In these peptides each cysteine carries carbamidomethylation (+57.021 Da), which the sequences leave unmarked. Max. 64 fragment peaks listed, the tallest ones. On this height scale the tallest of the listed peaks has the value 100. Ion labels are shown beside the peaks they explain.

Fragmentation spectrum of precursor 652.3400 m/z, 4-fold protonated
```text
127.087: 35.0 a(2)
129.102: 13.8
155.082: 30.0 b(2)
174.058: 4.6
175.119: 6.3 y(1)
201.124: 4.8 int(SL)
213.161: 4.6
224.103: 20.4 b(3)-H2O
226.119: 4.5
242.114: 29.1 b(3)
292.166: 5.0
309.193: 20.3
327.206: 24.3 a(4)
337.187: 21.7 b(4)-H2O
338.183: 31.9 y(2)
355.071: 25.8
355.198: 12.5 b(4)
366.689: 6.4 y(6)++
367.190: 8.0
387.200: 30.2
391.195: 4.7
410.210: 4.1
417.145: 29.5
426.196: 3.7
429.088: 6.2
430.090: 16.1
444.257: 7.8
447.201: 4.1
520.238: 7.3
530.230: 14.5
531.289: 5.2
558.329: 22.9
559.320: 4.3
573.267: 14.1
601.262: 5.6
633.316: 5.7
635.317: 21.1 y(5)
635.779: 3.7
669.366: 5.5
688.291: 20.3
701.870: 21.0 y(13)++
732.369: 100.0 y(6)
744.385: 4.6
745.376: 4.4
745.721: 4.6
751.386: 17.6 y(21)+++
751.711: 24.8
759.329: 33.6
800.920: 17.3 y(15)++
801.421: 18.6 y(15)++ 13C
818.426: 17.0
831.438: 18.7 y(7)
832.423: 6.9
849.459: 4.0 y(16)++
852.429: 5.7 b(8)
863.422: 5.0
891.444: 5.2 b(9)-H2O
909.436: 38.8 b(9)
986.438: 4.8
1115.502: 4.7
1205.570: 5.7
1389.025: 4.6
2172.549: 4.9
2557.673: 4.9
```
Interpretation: GPSLPRDEGPPTPSSATKVPPAEYR
Probability correct: 99%
Also possible: none
Chemical formula: C114H180N32O38
Precursor mass error: +6.6 ppm
Bond coverage: 12 of 24
Observed mass: 2605.331 Da

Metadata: Organism(s): Homo sapiens. Ion dissociation was performed by HCD.